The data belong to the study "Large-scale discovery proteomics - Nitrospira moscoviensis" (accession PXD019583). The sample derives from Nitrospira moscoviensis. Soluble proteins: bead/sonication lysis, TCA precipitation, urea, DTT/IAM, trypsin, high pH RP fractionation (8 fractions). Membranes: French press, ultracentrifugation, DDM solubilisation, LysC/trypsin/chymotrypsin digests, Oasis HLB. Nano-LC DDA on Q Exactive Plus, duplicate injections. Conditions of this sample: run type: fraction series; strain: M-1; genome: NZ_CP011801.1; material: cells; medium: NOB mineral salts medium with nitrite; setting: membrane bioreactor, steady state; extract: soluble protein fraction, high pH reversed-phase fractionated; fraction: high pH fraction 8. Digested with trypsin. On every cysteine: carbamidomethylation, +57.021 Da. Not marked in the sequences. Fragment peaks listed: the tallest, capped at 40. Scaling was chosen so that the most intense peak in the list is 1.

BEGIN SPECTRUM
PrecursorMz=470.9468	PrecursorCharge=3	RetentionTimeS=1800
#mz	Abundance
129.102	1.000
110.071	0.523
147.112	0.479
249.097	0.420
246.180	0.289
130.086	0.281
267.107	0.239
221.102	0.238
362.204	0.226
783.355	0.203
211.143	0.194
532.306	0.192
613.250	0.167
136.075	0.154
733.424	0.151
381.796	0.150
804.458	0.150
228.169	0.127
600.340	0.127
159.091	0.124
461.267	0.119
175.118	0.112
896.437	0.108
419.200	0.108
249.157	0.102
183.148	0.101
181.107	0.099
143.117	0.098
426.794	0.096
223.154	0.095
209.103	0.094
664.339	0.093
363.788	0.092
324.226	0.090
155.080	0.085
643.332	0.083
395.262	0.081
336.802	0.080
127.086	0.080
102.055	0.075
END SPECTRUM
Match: VKPLLAEQAVSQK (confidence 90%)
Chemical formula: C63H111N17O19; Calculated mass: 1409.8242 Da; Explained intensity: 40%; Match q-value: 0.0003; From protein: RND efflux system, membrane fusion protein (NITMOv2_0024, A0A0K2G6A9); Protein positions: 134-146; Taxon: Nitrospira moscoviensis; Neutral mass: 1409.819 Da; Residues whose order the peaks leave open: V1-K2, P3-Q8, S11-Q12
Peak assignments: {"129.102": "y1-H2O+", "147.112": "y1+", "130.086": "y1-NH3+", "362.204": "y3+", "211.143": "b2-NH3+", "532.306": "y5+", "228.169": "b2+", "461.267": "y4+", "324.226": "internal-PLL", "643.332": "y6-NH3+", "395.262": "internal-PLLA", "102.055": "immonium E"}